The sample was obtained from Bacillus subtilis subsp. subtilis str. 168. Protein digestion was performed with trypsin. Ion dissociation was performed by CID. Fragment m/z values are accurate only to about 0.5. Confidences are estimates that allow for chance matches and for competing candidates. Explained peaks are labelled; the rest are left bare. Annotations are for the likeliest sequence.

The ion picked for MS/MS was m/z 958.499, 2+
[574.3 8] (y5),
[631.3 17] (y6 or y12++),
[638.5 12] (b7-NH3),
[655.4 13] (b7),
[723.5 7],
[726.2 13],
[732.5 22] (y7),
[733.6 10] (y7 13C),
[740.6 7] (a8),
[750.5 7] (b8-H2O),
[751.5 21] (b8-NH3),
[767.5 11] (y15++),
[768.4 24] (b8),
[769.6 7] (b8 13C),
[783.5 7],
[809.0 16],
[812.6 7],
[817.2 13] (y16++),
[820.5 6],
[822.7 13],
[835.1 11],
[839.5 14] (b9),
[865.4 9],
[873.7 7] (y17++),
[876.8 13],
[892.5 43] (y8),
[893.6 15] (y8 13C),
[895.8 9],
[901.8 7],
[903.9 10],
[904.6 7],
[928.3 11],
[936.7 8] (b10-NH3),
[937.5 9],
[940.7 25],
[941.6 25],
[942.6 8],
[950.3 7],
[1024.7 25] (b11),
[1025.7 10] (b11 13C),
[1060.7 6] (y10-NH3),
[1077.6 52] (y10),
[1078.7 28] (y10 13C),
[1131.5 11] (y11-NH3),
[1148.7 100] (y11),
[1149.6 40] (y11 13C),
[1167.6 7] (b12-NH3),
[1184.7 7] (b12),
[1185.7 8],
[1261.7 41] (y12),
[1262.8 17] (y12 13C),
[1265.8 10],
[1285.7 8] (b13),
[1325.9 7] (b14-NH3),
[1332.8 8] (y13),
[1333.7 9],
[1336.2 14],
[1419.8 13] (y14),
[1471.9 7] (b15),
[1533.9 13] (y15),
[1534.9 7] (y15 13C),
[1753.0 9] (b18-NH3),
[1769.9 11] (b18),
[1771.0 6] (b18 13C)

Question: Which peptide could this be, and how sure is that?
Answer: AVIVNSAIANAC(+57.02)TGEQGLK (prob. 99%)

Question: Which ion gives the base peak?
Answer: The identity of the m/z 1148.7 peak is y11: the last 11 residues (ANACTGEQGLK), charge 1+.

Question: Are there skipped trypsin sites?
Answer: No, none.